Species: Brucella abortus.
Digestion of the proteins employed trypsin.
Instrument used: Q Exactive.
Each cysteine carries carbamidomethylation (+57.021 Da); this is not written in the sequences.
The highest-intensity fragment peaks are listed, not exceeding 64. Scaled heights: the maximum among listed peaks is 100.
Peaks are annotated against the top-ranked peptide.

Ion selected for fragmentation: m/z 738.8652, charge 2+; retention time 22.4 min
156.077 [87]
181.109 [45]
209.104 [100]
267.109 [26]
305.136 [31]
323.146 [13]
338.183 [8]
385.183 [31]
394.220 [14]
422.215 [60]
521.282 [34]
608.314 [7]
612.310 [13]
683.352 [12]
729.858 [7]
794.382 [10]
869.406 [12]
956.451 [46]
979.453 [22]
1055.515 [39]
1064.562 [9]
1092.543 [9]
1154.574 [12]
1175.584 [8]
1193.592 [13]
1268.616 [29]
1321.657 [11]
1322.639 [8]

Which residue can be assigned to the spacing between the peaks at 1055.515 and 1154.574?
Taking the difference yields 99.059, in agreement with valine (V), residue mass 99.068.

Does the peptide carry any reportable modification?
Nope.

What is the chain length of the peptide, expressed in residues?
A total of 15 residues.

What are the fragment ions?
156.077 [y1]; 181.109 [a2]; 209.104 [b2]; 267.109 [y2-17]; 305.136 [b3-18]; 323.146 [b3]; 385.183 [y3]; 394.220 [a4]; 422.215 [b4]; 521.282 [b5]; 608.314 [b6]; 612.310 [y6]; 683.352 [y7]; 729.858 [precursor-18(2+)]; 794.382 [b8]; 869.406 [y9]; 956.451 [y10]; 979.453 [b11]; 1055.515 [y11]; 1092.543 [b12]; 1154.574 [y12]; 1175.584 [b13-18]; 1193.592 [b13]; 1268.616 [y13]; 1321.657 [b14]; 1322.639 [y14-17]

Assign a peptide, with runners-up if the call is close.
{"HANVVSGEAGGITQH": "99%"}